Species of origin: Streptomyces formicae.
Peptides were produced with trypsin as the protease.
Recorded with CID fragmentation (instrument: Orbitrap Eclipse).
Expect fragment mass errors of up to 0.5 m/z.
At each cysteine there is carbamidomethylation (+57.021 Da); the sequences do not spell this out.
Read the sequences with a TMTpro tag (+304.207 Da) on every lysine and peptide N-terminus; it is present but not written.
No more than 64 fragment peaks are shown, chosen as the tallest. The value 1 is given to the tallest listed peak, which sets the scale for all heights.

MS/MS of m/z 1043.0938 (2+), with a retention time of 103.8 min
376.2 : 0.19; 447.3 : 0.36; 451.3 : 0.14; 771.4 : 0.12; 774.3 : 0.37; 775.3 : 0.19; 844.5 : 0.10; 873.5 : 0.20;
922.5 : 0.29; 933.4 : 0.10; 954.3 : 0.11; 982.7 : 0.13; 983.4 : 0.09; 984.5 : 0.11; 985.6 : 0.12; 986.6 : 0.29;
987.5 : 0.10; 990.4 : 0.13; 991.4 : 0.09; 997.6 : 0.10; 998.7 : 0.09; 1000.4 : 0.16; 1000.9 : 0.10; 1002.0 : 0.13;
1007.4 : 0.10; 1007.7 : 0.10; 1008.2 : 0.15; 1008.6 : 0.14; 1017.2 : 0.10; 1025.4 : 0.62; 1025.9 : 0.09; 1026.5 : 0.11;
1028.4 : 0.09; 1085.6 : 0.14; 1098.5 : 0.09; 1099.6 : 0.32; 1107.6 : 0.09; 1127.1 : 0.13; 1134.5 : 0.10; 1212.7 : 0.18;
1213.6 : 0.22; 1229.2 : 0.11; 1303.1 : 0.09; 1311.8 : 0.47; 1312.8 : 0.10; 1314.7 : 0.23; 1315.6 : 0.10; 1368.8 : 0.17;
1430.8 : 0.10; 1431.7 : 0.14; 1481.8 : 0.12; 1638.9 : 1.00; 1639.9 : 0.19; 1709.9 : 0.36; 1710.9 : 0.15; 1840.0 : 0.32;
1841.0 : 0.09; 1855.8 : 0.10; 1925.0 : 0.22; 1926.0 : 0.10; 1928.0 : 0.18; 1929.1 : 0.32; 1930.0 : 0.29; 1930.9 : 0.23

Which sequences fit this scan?
1. AAPNLTQVLVGLGWDAR - secure

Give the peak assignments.
774.3 y7, 873.5 y8, 986.6 y9, 1085.6 y10, 1213.6 y11, 1314.7 y12, 1638.9 y15, 1709.9 y16, 376.2 b1, 447.3 b2, 771.4 b5, 1099.6 b8, 1212.7 b9, 1311.8 b10, 1368.8 b11, 1481.8 b12, 1840.0 b15, 982.7 b7-18, 844.5 a6, 775.3 y7 isotope, 987.5 y9 isotope, 1312.8 b10 isotope, 1315.6 y12 isotope, 1639.9 y15 isotope, 1710.9 y16 isotope, 1841.0 b15 isotope

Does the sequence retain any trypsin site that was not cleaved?
Missed cleavages: none.